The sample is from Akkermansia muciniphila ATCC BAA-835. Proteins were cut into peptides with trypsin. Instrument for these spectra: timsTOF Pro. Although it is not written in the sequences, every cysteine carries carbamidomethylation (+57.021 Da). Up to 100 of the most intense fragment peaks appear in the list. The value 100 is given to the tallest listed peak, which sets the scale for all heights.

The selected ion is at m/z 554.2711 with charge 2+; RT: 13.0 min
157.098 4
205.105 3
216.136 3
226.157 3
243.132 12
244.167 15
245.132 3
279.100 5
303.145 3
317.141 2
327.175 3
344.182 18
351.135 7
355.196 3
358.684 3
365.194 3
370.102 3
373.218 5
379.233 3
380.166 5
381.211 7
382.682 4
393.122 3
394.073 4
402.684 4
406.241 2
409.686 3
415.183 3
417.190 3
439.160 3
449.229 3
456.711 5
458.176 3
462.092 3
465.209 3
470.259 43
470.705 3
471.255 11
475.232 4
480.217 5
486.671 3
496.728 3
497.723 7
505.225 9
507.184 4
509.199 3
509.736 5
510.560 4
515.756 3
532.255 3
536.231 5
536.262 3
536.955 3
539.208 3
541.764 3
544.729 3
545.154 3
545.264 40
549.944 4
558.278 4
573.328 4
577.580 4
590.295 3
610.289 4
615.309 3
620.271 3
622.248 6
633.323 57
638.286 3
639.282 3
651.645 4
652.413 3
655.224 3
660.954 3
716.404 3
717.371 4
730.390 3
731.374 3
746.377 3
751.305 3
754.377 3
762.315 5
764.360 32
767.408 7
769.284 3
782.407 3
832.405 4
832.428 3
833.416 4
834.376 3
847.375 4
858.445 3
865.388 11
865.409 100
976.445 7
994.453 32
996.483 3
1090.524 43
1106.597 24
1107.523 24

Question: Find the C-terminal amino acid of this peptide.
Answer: Lysine (K).

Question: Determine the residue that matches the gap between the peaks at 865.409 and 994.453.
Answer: The gap comes to 129.044. The residue that fits is glutamate (E), residue mass 129.043.

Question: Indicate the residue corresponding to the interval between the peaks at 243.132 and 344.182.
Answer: The two peaks differ by 101.050; this matches threonine (T), residue mass 101.048.

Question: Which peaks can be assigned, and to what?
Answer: 244.17 -> y2 +PK; 470.26 -> y4 +PE; 633.32 -> y5 +Y; 764.36 -> y6 +M; 382.68 -> y6++; 865.41 -> y7 +T; 994.45 -> y8 +E; 497.72 -> y8++; 243.13 -> b2 +LE; 344.18 -> b3 +T; 638.29 -> b5 +MY; 355.20 -> y3-H2O; 615.31 -> y5-H2O; 976.45 -> y8-H2O; 620.27 -> b5-H2O; 610.29 -> a5; 545.26 -> parent-H2O++

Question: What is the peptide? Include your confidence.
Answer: LETMYPEPK [0.99]

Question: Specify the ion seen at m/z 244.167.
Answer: The signal at m/z 244.167 is annotated y2: the last 2 residues (PK), charge 1+.

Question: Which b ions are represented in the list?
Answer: b2, b3 and b5.